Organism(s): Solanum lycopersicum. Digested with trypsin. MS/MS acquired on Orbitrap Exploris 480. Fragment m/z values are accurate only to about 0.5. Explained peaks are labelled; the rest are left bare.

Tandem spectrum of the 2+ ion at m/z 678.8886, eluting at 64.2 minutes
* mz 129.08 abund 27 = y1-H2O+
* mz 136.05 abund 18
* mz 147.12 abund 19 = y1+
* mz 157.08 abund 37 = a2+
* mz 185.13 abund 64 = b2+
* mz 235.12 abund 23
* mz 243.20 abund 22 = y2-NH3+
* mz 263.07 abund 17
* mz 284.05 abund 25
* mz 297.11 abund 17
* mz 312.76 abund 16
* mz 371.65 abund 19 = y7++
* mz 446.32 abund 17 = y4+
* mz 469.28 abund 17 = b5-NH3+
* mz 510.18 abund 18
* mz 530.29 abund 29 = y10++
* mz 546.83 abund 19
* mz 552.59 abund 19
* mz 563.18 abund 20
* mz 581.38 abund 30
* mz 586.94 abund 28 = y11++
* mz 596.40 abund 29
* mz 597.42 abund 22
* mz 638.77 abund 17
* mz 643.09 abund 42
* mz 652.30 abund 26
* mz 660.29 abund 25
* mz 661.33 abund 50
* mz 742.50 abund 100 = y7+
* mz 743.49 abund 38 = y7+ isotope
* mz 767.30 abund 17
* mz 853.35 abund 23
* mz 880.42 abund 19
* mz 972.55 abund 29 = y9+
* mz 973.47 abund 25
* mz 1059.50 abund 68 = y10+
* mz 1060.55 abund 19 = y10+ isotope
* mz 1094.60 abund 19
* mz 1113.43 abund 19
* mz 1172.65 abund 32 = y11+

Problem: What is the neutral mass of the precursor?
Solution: Neutral mass: 1355.763 Da; formula: (m/z − 1.00728) × 2.

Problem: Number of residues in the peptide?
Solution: 13 residues.

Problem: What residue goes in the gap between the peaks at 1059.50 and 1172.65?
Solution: Delta = 113.15; match: leucine or isoleucine (L/I) (residue mass 113.08).

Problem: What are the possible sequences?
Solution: IALSTEPAKDALK
Confidence: 99%

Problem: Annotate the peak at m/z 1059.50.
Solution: You are looking at y10+ at m/z 1059.50, which corresponds to the last 10 residues (STEPAKDALK), charge 1+.

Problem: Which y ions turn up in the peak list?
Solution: y1, y4, y7, y9, y10 and y11.

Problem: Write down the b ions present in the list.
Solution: b2.